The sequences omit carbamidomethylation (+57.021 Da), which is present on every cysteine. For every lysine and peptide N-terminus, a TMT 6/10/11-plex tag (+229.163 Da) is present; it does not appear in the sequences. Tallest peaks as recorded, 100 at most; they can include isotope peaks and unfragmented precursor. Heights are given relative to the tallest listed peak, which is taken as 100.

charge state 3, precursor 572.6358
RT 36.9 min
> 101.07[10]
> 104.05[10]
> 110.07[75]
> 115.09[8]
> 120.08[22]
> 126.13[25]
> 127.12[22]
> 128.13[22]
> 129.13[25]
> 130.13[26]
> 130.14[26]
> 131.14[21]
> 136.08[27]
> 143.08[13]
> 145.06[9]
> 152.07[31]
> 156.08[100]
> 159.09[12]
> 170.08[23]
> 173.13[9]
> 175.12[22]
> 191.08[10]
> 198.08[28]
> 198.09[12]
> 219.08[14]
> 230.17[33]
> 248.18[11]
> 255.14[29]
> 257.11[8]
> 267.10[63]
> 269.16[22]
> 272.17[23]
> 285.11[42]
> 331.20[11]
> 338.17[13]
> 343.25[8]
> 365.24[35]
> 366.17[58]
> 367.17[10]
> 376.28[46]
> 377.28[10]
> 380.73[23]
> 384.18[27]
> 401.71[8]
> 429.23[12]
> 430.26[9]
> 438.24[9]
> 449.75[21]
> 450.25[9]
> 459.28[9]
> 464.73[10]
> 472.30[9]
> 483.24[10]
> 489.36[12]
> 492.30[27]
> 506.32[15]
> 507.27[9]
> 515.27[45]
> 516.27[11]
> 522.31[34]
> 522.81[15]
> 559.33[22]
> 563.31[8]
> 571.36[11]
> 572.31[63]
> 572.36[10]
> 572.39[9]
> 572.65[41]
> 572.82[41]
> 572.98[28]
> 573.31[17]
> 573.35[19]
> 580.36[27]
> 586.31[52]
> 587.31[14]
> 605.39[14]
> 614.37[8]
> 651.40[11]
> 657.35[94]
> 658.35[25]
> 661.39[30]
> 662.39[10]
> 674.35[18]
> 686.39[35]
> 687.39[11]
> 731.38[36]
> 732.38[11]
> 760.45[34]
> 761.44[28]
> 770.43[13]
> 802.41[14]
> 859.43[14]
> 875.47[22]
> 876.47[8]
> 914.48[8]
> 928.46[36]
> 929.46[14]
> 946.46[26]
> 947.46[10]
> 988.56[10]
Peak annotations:
- y1 +R, 175.12
- y2 +P, 272.17
- y4 +GW, 515.27
- y5 +A, 586.31
- y6 +A, 657.35
- y7 +I, 770.43
- y8^2+ +S, 429.23
- y9 +G, 914.48
- b3 +SLE, 559.33
- b4 +N(+0.98), 674.35
- b5 +G, 731.38
- b6 +A, 802.41
- b7 +G, 859.43
- b8 +S, 946.46
- y2-NH3, 255.14
- b8-H2O, 928.46
- Imm-W, 159.09
- whole tag, 230.17
- reporter ion, 126.13
- reporter ion, 127.12
- reporter ion, 128.13
- reporter ion, 129.13
- reporter ion, 130.13
- reporter ion, 130.14
- reporter ion, 131.14
- y4 13C, 516.27
- y5 13C, 587.31
- y6 13C, 658.35
- b5 13C, 732.38
- b8-H2O 13C, 929.46
- b8 13C, 947.46
Candidates:
1. SLEN(+0.98)GAGSIAAGWPR (99%)
Theoretical neutral mass: 1714.8841 Da | Precursor mass error: +0.8 ppm | Order taken from the database: S1-E3, G12-W13

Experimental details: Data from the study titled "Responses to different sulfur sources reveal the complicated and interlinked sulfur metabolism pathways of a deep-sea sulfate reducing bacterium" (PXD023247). The biological material was derived from Oceanidesulfovibrio marinus. Sample details: run type: fraction series; strain: CS1; material: cells. The enzyme used for digestion was trypsin. The instrument was Q Exactive Plus, and the fragmentation method was HCD.